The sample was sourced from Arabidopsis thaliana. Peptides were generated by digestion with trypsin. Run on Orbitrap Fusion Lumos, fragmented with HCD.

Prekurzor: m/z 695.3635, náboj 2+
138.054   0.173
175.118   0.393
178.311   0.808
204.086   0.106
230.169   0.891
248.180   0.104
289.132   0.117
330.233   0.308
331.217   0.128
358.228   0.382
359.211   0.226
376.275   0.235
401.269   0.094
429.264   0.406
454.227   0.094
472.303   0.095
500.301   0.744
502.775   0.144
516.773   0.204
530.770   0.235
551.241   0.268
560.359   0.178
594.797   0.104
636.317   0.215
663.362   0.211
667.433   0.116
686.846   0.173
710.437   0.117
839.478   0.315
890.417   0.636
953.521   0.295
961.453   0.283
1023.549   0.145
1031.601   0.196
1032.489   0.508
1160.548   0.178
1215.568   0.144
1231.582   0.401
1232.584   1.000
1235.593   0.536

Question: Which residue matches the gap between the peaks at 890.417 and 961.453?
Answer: Difference 71.036, in line with alanine (A) (residue mass 71.037).

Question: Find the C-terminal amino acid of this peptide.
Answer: Residue: arginine (R).

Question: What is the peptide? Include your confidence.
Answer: [TMT6plex]-QAAPLENMMR
Probability: 99%

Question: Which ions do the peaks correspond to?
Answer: y1+ = 175.118 | whole tag = 230.169 | y2-NH3+ = 289.132 | a1+ = 330.233 | b1+ = 358.228 | a2+ = 401.269 | b2+ = 429.264 | internal-PLEN = 454.227 | a3+ = 472.303 | b3+ = 500.301 | y4+ = 551.241 | precursor-NH3++ = 686.846 | b5+ = 710.437 | b6+ = 839.478 | y7+ = 890.417 | b7+ = 953.521 | y8+ = 961.453 | y9+ = 1032.489

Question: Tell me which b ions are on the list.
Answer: b1, b2, b3, b5, b6 and b7.

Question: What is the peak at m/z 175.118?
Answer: For m/z 175.118, the assignment is y1+: the last residue (R), charge 1+.

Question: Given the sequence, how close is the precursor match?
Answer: Theory gives m/z 695.3626; the error is then +1.2 ppm.

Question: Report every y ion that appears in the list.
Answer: y1, y4, y7, y8 and y9.